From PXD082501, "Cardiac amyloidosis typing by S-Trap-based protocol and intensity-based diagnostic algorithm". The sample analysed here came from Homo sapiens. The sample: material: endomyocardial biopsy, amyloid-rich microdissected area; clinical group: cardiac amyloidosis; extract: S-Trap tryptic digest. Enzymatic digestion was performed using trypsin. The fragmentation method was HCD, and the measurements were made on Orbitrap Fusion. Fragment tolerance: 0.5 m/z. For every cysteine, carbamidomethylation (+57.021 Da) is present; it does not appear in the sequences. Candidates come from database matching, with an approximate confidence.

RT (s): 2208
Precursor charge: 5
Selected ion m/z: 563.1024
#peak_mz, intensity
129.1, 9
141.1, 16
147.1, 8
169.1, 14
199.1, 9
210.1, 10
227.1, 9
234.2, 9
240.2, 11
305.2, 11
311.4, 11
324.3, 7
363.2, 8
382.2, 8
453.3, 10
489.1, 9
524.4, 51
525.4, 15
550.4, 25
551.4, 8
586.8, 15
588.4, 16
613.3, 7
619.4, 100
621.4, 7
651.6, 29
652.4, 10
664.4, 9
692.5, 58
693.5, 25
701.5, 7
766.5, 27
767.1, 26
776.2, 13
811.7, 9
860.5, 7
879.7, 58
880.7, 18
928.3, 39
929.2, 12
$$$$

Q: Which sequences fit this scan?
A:
1. AAPK(me)AAPAPAPPPEPERPKEVEFDASK, 0.85

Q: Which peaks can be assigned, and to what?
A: 619.4 y16+++; 692.5 b8; 879.7 y15++; 524.4 b6; 928.3 y16++; 651.6 y17+++; 766.5 y13++; 693.5 b8 isotope; 550.4 y5-NH3; 525.4 b6 isotope; 586.8 y15+++; 240.2 b3; 305.2 y3; 311.4 b7++; 453.3 b5; 234.2 y2; 227.1 b5++; 129.1 y1-H2O; 664.4 a8; 382.2 b4; 147.1 y1; 551.4 y5-NH3 isotope; 860.5 b10; 621.4 b7

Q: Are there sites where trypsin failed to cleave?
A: 1 missed, following K19.

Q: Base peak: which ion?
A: m/z: 619.4 | Ion: y16+++ | Description: the last 16 residues (PPEPERPKEVEFDASK), charge 3+